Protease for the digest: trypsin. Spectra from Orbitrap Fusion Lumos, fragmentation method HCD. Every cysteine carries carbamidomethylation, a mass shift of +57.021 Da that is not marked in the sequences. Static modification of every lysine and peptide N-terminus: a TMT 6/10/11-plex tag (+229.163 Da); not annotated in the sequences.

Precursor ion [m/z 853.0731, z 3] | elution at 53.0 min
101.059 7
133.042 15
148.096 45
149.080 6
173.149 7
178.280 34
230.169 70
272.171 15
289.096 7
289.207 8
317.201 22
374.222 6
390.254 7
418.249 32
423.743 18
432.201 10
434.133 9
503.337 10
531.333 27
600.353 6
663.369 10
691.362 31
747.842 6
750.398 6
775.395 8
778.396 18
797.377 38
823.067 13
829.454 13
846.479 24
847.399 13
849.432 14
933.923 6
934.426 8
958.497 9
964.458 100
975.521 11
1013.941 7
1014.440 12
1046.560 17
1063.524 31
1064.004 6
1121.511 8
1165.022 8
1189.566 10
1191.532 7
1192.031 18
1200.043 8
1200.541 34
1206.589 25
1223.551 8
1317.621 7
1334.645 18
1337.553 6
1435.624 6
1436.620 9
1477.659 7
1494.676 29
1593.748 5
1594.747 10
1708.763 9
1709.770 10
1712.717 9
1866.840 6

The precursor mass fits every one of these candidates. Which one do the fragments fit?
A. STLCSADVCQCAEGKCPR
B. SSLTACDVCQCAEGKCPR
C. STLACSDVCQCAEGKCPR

Choice A (STLCSADVCQCAEGKCPR).

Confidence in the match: 99%
Identified fragments: 133.042 (immonium C(cam)), 230.169 (whole tag), 272.171 (y_2), 289.096 (int CQ), 289.207 (a_1), 317.201 (b_1), 390.254 (a_2), 418.249 (b_2), 423.743 (y_5^2), 432.201 (y_3), 434.133 (int CSAD), 503.337 (a_3), 531.333 (b_3), 663.369 (a_4), 691.362 (b_4), 747.842 (y_10^2), 750.398 (a_5), 778.396 (b_5), 797.377 (y_11^2), 829.454 (y_5-17), 846.479 (y_5), 847.399 (precursor-17^3), 849.432 (b_6), 933.923 (y_14^2), 934.426 (y_14^2+i), 958.497 (y_6-17), 964.458 (b_7), 975.521 (y_6), 1013.941 (y_15^2), 1014.440 (y_15^2+i), 1046.560 (y_7), 1063.524 (b_8), 1189.566 (y_8-17), 1206.589 (y_8), 1223.551 (b_9), 1317.621 (y_9-17), 1334.645 (y_9), 1477.659 (y_10-17), 1494.676 (y_10), 1593.748 (y_11), 1594.747 (y_11+i), 1708.763 (y_12), 1709.770 (y_12+i), 1866.840 (y_14)